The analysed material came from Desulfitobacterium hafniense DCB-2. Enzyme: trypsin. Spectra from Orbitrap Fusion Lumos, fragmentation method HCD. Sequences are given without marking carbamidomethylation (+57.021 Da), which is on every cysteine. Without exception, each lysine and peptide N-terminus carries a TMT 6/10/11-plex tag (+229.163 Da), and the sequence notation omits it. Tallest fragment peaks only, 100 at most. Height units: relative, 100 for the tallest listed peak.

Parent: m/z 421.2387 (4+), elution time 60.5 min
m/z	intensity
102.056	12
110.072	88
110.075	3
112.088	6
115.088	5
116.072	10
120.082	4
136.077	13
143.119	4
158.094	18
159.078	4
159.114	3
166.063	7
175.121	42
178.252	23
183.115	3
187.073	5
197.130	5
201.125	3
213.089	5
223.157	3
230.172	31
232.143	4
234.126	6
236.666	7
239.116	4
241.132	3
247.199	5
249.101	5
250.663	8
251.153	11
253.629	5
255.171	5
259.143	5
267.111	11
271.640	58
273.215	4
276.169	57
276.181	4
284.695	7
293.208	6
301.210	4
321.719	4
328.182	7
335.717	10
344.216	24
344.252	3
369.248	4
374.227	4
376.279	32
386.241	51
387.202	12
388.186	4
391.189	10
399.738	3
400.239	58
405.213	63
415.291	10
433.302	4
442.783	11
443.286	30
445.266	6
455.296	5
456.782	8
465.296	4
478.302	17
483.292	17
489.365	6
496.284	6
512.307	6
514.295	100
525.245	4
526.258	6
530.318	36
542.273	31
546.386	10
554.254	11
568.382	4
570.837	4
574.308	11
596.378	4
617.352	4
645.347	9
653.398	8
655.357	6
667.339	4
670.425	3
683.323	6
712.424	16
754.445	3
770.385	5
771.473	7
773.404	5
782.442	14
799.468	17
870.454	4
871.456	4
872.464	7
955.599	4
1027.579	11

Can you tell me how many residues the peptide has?
Length: 12 residues.

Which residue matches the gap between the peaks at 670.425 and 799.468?
Gap: 129.043 | Match: glutamate (E) | Residue mass: 129.043

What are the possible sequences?
RNIGEIDLHETR (confidence 0.98)

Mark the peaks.
y1 (175.121) | y2 (276.169) | y3 (405.213) | y4 (542.273) | y4(2+) (271.640) | y5 (655.357) | y5(2+) (328.182) | y6 (770.385) | b2(2+) (250.663) | b4 (670.425) | b4(2+) (335.717) | b5 (799.468) | b5(2+) (400.239) | b6(2+) (456.782) | b7 (1027.579) | b7(2+) (514.295) | b8(2+) (570.837) | y1-NH3 (158.094) | y2-NH3 (259.143) | y3-H2O (387.202) | y3-NH3 (388.186) | y4-NH3 (525.245) | b2-NH3 (483.292) | b3-NH3 (596.378) | b4-NH3 (653.398) | b5-NH3 (782.442) | a5 (771.473) | internal GE-CO (159.078) | internal GE (187.073) | internal LH-CO (223.157) | internal HE-CO (239.116) | internal HE-H2O (249.101) | internal LH (251.153) | internal HE (267.111) | immonium E (102.056) | immonium H (110.072) | immonium R-NH3 (112.088) | whole tag (230.172)

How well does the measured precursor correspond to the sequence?
Calc. m/z 421.2350, error +8.7 ppm.

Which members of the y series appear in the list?
y1, y2, y3, y4, y5 and y6.

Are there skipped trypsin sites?
1: after R1.